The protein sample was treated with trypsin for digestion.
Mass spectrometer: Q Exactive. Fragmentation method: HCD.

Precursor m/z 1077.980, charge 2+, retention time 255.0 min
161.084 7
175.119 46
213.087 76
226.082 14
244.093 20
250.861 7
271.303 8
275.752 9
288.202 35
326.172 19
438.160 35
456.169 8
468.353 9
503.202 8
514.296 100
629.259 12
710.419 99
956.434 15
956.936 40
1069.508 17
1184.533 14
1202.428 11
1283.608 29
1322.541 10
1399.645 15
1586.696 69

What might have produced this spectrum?
ENPDIGMDVDDEDPVPEIR
Confidence: 99%

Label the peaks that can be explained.
ion	m/z
y(1)	175.12
PD internal	213.09
b(2)-H2O	226.08
b(2)	244.09
y(2)	288.20
PDI internal	326.17
b(4)-H2O	438.16
b(4)	456.17
y(4)	514.30
PDIGMD internal	629.26
y(6)	710.42
y(17)^2+	956.43
y(9)	1069.51
y(10)	1184.53
y(11)	1283.61
y(14)	1586.70

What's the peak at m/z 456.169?
The ion b(4) accounts for m/z 456.169: the first 4 residues (ENPD), charge 1+.

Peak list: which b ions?
b2 and b4.

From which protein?
vesicle-fusing ATPase (TRIADDRAFT_58897, B3S3Z3, Trichoplax adhaerens), residues 732 to 750.

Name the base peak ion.
The identity of the m/z 514.296 peak is y(4): the last 4 residues (PEIR), charge 1+.